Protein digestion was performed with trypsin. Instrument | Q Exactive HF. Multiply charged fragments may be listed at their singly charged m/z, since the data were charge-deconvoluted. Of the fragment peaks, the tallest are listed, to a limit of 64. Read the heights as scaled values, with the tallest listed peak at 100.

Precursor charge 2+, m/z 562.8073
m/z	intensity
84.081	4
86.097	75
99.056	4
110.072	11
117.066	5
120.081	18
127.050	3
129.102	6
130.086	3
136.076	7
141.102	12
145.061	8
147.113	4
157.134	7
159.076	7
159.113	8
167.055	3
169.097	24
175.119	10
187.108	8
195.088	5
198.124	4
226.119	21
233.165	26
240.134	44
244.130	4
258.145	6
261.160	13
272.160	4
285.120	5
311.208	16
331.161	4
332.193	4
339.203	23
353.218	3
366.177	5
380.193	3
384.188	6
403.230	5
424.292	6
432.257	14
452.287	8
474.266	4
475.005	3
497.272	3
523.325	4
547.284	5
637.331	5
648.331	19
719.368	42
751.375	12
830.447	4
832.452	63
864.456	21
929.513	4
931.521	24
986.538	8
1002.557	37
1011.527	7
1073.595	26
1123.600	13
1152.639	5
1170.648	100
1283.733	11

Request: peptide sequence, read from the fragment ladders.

Precursor record: m/z 562.8073 | charge 2+ | neutral mass 1123.600 Da.

The y ladder begins at 19.018 (water plus a proton) and is read from the C-terminus:
y1 147.113: +128.095 = K
y3 332.193: +185.080 = a gap, perhaps A + N, or G + Q
y4 403.230: +71.037 = A
y5 474.266: +71.036 = A
y6 637.331: +163.065 = Y
y7 751.375: +114.044 = N
y8 864.456: +113.081 = L/I
y9 1011.527: +147.071 = F
Step from the final y ion to the whole peptide (MH+): 113.08 = L/I

Reading, N- to C-terminus: LFLNYAA(185.080 Da)K (unresolved stretches are given as masses). L stands for leucine or isoleucine, which have the same mass.

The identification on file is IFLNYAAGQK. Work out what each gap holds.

185.080 = GQ (calculated 185.080)
Its calculated mass is 1123.603 Da, and the precursor gives 1123.600.

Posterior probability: 99%
Assigned peaks: imm. K-NH3 84.081 | imm. L/I 86.097 | imm. F 120.081 | y1-H2O 129.102 | y1-NH3 130.086 | imm. Y 136.076 | y1 147.113 | a2 233.165 | y2-NH3 258.145 | b2 261.160 | y3 332.193 | y4 403.230 | y5 474.266 | y6 637.331 | y7 751.375 | y8 864.456 | y9 1011.527